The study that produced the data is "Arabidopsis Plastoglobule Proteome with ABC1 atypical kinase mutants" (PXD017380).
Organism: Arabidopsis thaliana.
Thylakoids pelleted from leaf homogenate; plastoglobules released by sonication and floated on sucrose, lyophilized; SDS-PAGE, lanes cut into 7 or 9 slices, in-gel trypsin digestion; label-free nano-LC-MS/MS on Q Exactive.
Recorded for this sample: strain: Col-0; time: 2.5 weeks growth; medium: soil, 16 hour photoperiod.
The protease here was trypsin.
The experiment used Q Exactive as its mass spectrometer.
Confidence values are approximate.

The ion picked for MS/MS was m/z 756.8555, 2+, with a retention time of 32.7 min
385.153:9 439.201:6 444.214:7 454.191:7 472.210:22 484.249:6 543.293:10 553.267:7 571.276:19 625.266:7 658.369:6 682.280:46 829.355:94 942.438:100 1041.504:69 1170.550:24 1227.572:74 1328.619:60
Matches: {"SPTGEVIFGGETM[+31.9898]R": "good"}
Modifications: dioxidation on M13
Theoretical neutral mass: 1511.6926 Da
Explained intensity: 95%
Backbone bonds with an ion: 9 of 13
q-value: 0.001
Organism: Arabidopsis thaliana
Residues the ladder does not order: S1-P2, G10-E11, T12-R14
Labelled peaks: 439.201 y3, 444.214 a5, 454.191 b5-H2O, 472.210 b5, 553.267 b6-H2O, 571.276 b6, 625.266 y5, 682.280 y6, 829.355 y7, 942.438 y8, 1041.504 y9, 1170.550 y10, 1227.572 y11, 1328.619 y12